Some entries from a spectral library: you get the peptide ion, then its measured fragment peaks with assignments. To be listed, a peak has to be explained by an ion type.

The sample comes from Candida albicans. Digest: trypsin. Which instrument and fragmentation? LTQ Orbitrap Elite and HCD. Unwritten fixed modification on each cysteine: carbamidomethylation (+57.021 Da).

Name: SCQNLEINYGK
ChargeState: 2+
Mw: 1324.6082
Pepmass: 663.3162
#MZ	intensity	Ion
101.072	413	imm(Q)
102.056	158	imm(E)
129.103	999	y1-H2O
130.087	360	y1-NH3
136.077	975	imm(Y)
147.114	746	y1
204.136	234	y2
248.072	212	b2
367.201	188	y3
481.243	184	y4
594.330	103	y5
723.370	121	y6
$$$$
Probability correct: 0.99

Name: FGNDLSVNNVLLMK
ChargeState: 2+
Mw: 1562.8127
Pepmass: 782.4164
#MZ	intensity	Ion
120.082	999	imm(F)
129.103	242	y1-H2O
130.087	117	y1-NH3
147.114	252	y1
205.098	229	b2
278.155	235	y2
287.100	161	int. GND
319.142	152	b3
328.165	127	int. VNN
391.241	172	y3
434.168	283	b4
504.324	186	y4
930.550	131	y8
1017.582	404	y9
1130.665	102	y10
$$$$
Probability correct: 0.99

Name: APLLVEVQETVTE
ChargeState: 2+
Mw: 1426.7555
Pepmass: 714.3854
#MZ	intensity	Ion
101.072	256	imm(Q)
102.056	216	imm(E)
130.051	122	y1-H2O
141.103	175	a2
148.061	496	y1
169.098	352	b2
231.099	278	y2-H2O
249.109	999	y2
282.183	221	b3
324.230	205	int. PLL
395.265	159	b4
494.336	233	b5
623.381	257	b6
722.451	184	b7
850.510	112	b8
1062.591	142	b10-H2O
$$$$
Probability correct: 0.99

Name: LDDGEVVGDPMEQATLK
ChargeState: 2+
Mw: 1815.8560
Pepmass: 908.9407
#MZ	intensity	Ion
101.072	999	imm(Q)
102.055	193	imm(E)
129.103	356	y1-H2O
130.087	266	y1-NH3
147.114	399	y1
201.124	252	a2
229.120	300	b2
286.141	177	int. GEV
302.100	644	int. DGE
344.149	197	b3
401.170	345	b4
417.127	461	int. DDGE
432.282	183	y4
486.204	133	int. PMEQ
502.218	169	a5
512.204	157	b5-H2O
530.209	375	b5
560.344	171	y5
601.291	157	a6
629.278	264	b6
917.481	963	y8
1032.510	206	y9
1089.530	813	y10
1188.600	595	y11
1287.674	284	y12
$$$$
Probability correct: 0.99

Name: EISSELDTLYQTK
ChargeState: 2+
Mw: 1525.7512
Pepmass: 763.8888
#MZ	intensity	Ion
101.072	56	imm(Q)
102.056	169	a1
129.103	277	y1-H2O
130.087	93	y1-NH3
136.077	296	imm(Y)
147.077	66	int. SS-CO
147.114	138	y1
157.062	70	int. SS-H2O
175.072	48	int. SS
199.073	138	int. SE-H2O
201.125	71	int. IS
215.140	999	a2
217.083	124	int. SE
225.125	123	b2-H2O
229.119	48	int. LD
230.152	41	y2-H2O
243.135	178	b2
248.162	138	y2
286.105	101	int. SSE-H2O
292.130	74	int. YQ
304.114	75	int. SSE
312.157	186	b3-H2O
330.168	116	b3
358.210	83	y3-H2O
359.193	83	y3-NH3
376.222	126	y3
399.190	49	b4-H2O
528.234	63	b5-H2O
539.287	231	y4
652.369	83	y5
753.421	141	y6
868.446	220	y7
981.533	179	y8
1110.571	85	y9
1197.608	86	y10
1284.640	223	y11
$$$$
Probability correct: 0.99

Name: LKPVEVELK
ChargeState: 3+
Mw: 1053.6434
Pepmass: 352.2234
#MZ	intensity	Ion
102.056	238	imm(E)
129.103	999	y1-H2O
130.087	422	y1-NH3
147.114	667	y1
242.188	71	b2
260.198	311	y2
371.231	251	y3-H2O
389.242	89	y3
488.311	128	y4
599.346	59	y5-H2O
617.353	59	y5
813.476	61	y7
$$$$
Probability correct: 0.99